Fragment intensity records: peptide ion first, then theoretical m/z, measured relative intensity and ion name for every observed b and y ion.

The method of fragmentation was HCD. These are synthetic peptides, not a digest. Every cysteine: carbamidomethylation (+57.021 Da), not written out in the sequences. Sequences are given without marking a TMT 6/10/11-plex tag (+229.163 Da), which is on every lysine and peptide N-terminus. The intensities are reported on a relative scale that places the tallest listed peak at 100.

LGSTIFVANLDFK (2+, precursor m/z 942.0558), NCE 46
343.25;45 [b1]
376.28;36 [y1]
400.28;37 [b2]
487.31;61 [b3]
523.34;62 [y2]
588.36;100 [b4]
638.37;11 [y3]
701.44;59 [b5]
751.46;4 [y4]
848.51;41 [b6]
865.50;4 [y5]
936.54;5 [y6]
947.58;11 [b7]
1018.61;4 [b8]
1035.60;2 [y7]
1132.66;2 [b9]
1182.67;1 [y8]

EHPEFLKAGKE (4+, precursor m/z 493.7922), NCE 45
248.64;7 [b2^2]
297.17;2 [b3^2]
359.21;100 [b1]
361.69;14 [b4^2]
435.22;2 [b5^2]
495.82;17 [y5^2]
496.27;68 [b2]
505.32;4 [y2]
552.36;12 [y6^2]
562.34;16 [y3]
625.90;15 [y7^2]
633.38;19 [y4]
690.42;6 [y8^2]
722.37;3 [b4]
738.94;1 [y9^2]
869.44;1 [b5]

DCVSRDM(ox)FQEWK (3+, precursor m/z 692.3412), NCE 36
345.20;45 [b1]
376.28;73 [y1]
424.22;18 [b5^2]
481.73;64 [b6^2]
505.23;18 [b2]
562.36;100 [y2]
604.30;36 [b3]
819.46;36 [y4]
865.91;18 [y11^2]
962.46;18 [b6]
966.52;27 [y5]
1699.74;9 [b11]

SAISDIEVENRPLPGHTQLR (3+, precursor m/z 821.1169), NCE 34
175.12;60 [y1]
317.20;20 [b1]
501.32;20 [b3]
644.87;100 [y11^2]
703.38;100 [b5]
722.39;60 [b11^2]
758.92;60 [y13^2]
808.44;40 [y7]
816.47;40 [b6]
879.98;80 [y15^2]
945.51;60 [b7]
1018.58;80 [y9]
1173.62;20 [b9]

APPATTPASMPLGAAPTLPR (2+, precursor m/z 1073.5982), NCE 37
175.12;7 [y1]
272.17;18 [y2]
301.21;100 [b1]
385.26;6 [y3]
398.26;17 [b2]
566.35;16 [b4]
583.36;18 [y5]
654.39;9 [y6]
667.40;13 [b5]
689.88;4 [y14^2]
725.43;5 [y7]
768.45;13 [b6]
782.45;9 [y8]
874.97;2 [y18^2]
895.54;4 [y9]
923.50;65 [y19^2]
936.54;3 [b8]
992.59;46 [y10]
1023.57;5 [b9]
1123.63;10 [y11]
1154.61;7 [b10]
1210.66;12 [y12]
1281.70;5 [y13]
1378.75;55 [y14]
1479.80;8 [y15]
1580.85;8 [y16]
1748.94;5 [y18]
1845.99;9 [y19]

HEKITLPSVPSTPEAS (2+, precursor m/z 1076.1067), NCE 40
106.05;7 [y1]
177.09;4 [y2]
306.13;11 [y3]
367.23;30 [b1]
403.18;91 [y4]
496.27;43 [b2]
504.23;14 [y5]
682.92;84 [b8^2]
688.31;14 [y7]
732.45;16 [b9^2]
853.53;100 [b3]
966.61;72 [b4]
1067.66;78 [b5]
1180.75;72 [b6]
1364.83;22 [b8]
1463.90;5 [b9]

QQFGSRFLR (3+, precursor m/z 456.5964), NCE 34
120.08;100 [imm. F]
175.12;83 [y1]
218.14;2 [y3^2]
288.20;11 [y2]
296.19;3 [y4^2]
339.71;4 [y5^2]
358.23;37 [b1]
368.22;6 [y6^2]
435.27;24 [y3]
441.75;7 [y7^2]
467.26;29 [b6^2]
486.29;56 [b2]
505.78;11 [y8^2]
540.79;13 [b7^2]
597.34;17 [b8^2]
633.36;4 [b3]
690.38;4 [b4]
777.41;2 [b5]

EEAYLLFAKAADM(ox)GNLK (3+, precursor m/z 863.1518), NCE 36
359.21;48 [b1]
376.28;100 [y1]
488.26;67 [b2]
489.36;38 [y2]
559.29;58 [b3]
603.40;11 [y3]
660.42;39 [y4]
711.41;5 [y9^2]
722.36;73 [b4]
746.93;6 [y10^2]
762.45;48 [b9^2]
797.97;27 [b10^2]
807.46;33 [y5]
833.48;31 [b11^2]
835.44;78 [b5]
877.01;28 [y12^2]
891.00;66 [b12^2]
922.49;6 [y6]
933.55;12 [y13^2]
948.52;70 [b6]
993.52;8 [y7]
1064.56;9 [y8]
1095.59;27 [b7]
1106.59;9 [b16^2]
1166.63;27 [b8]
1421.82;6 [y9]

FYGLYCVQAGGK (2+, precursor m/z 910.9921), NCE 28
376.28;31 [y1]
377.24;100 [b1]
433.30;29 [y2]
490.32;90 [y3]
540.30;68 [b2]
561.36;88 [y4]
597.32;38 [b3]
689.41;72 [y5]
710.41;87 [b4]
788.48;36 [y6]
873.47;76 [b5]
948.51;71 [y7]
1033.50;40 [b6]
1111.58;55 [y8]
1132.57;30 [b7]
1224.66;15 [y9]
1260.63;33 [b8]
1281.68;51 [y10]
1331.67;21 [b9]
1388.69;8 [b10]
1444.75;45 [y11]
1445.71;43 [b11]

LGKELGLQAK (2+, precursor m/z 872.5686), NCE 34
343.25;44 [b1]
376.28;100 [y1]
400.28;19 [b2]
447.31;66 [y2]
500.33;5 [b5^2]
528.84;16 [b6^2]
575.37;45 [y3]
585.39;11 [b7^2]
649.42;21 [b8^2]
672.93;6 [y8^2]
684.93;5 [b9^2]
688.46;18 [y4]
701.45;31 [y9^2]
745.48;63 [y5]
757.53;50 [b3]
858.56;85 [y6]
886.58;99 [b4]
987.60;31 [y7]
999.66;46 [b5]
1056.68;60 [b6]
1169.77;44 [b7]
1297.82;55 [b8]
1344.86;5 [y8]
1368.86;23 [b9]
1401.88;33 [y9]